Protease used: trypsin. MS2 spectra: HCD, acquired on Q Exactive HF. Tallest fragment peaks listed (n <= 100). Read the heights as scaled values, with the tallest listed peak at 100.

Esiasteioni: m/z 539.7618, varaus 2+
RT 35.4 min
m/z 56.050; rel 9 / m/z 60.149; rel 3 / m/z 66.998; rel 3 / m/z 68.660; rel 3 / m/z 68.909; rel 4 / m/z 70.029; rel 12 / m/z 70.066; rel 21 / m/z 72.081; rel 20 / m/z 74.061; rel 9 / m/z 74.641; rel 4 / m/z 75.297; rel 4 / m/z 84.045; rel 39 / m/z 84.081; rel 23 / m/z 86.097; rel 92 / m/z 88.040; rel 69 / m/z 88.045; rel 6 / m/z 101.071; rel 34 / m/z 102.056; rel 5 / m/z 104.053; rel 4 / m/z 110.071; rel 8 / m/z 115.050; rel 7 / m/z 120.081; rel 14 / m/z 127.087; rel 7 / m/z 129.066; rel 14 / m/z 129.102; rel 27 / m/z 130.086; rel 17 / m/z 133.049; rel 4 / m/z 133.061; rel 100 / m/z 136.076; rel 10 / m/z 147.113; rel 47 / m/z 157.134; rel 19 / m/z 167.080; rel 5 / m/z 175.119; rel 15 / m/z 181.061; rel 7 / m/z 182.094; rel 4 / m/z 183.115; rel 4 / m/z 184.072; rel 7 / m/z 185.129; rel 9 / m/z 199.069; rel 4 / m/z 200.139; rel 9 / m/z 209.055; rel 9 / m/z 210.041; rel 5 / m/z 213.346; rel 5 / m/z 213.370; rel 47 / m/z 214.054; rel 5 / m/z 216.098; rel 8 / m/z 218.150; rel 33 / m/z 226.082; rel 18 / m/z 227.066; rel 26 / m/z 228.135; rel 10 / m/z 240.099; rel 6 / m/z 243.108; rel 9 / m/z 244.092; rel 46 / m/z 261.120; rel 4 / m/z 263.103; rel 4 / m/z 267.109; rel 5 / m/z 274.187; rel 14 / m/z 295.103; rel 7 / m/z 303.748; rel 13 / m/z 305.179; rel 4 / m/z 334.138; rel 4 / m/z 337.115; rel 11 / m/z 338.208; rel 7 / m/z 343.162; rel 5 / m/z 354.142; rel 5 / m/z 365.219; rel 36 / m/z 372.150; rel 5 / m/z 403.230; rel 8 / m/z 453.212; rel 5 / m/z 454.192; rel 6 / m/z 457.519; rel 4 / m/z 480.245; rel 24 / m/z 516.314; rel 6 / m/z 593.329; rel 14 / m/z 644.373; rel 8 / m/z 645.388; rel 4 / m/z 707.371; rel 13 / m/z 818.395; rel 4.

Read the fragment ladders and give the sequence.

At charge 2+, a precursor m/z of 539.7618 gives a neutral mass of 1077.509 Da.

The y-ion series, read from the C-terminus, with a start of 19.018 (water plus a proton):
y1 147.113: +128.095 = K
y2 218.150: +71.037 = A
y3 365.219: +147.069 = F
y4 480.245: +115.026 = D
y5 593.329: +113.084 = L/I
y6 707.371: +114.042 = N
The last y ion falls 371.15 short of MH+, which corresponds to a gap (residues unknown)

Start at 1.007 (a proton) and follow the b series from the N-terminus:
b2 244.092: +243.085 = tentatively D + Q, or E + N, or G + W, order unknown
b3 372.150: +128.058 = Q

These singly charged ions give only part of the sequence: [gap 243.085]QNLDFAK. L = Leu or Ile.

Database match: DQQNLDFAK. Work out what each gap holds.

DQ weighs 243.086, for the gap of 243.085.
The whole peptide comes to 1077.509 Da, against 1077.509 measured.

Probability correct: 99%
Peak identities: 86.10 = L/I immonium, 88.04 = a1, 147.11 = y1, 244.09 = b2, 84.05 = Q-NH3 immonium, 365.22 = y3, 101.07 = Q immonium, 218.15 = y2, 129.10 = y1-H2O, 227.07 = b2-NH3, 480.25 = y4, 84.08 = K-NH3 immonium, 226.08 = b2-H2O, 130.09 = y1-NH3, 120.08 = F immonium, 593.33 = y5, 707.37 = y6, 228.14 = internal NL, 243.11 = internal QN, 200.14 = y2-H2O, 216.10 = a2, 343.16 = internal NLD, 354.14 = b3-H2O, 372.15 = b3, 263.10 = internal DF, 818.40 = y7-NH3, 334.14 = internal DFA